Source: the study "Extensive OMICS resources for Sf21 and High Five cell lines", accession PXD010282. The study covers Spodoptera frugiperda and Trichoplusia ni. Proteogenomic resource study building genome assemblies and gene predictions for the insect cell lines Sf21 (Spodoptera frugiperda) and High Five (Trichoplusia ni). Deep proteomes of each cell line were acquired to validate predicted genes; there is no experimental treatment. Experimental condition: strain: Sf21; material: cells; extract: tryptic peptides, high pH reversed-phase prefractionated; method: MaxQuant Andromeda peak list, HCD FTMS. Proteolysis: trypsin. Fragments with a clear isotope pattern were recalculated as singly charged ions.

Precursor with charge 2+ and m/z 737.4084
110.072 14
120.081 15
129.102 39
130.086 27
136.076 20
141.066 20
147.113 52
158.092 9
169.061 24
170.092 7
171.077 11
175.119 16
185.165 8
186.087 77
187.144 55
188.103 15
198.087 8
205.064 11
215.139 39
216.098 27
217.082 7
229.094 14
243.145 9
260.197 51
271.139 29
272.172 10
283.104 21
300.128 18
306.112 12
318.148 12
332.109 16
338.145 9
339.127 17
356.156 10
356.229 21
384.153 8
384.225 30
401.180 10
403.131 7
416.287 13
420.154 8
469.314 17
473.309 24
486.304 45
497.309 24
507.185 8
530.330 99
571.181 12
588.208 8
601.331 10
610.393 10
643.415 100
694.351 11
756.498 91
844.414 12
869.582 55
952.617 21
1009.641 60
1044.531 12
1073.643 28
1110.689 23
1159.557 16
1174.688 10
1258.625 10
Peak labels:
  129.102 y(1)-H2O
  130.086 y(1)-NH3
  147.113 y(1)
  158.092 a(2)
  169.061 b(2)-NH3
  186.087 b(2)
  188.103 int. NT-CO
  198.087 int. NT-H2O
  205.064 int. GM(+15.99)
  216.098 int. NT
  229.094 int. NN
  260.197 y(2)
  271.139 int. GGGV
  283.104 b(3)-NH3
  300.128 b(3)
  306.112 int. TGM(+15.99)
  318.148 int. GM(+15.99)I
  384.153 b(4)-NH3
  401.180 b(4)
  416.287 y(4)
  420.154 int. NTGM(+15.99)
  473.309 y(5)
  530.330 y(6)
  588.208 b(6)-NH3
  643.415 y(7)
  756.498 y(8)
  869.582 y(9)
  952.617 y(10)-CH4SO
  1009.641 y(11)-CH4SO
  1073.643 y(11)
  1110.689 y(12)-CH4SO
  1174.688 y(12)
ID: ANNTGM(+15.99)IILGGGVIK
Match confidence: confident
Lower-ranked matches: none close
Modifications: oxidation on M6
Elemental formula: C63H112N18O20S
Monoisotopic mass: 1472.8021 Da
Precursor mass error: +0.1 ppm
Explained intensity: 66%
Bond coverage: 11 of 14
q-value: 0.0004
Observed mass: 1472.802 Da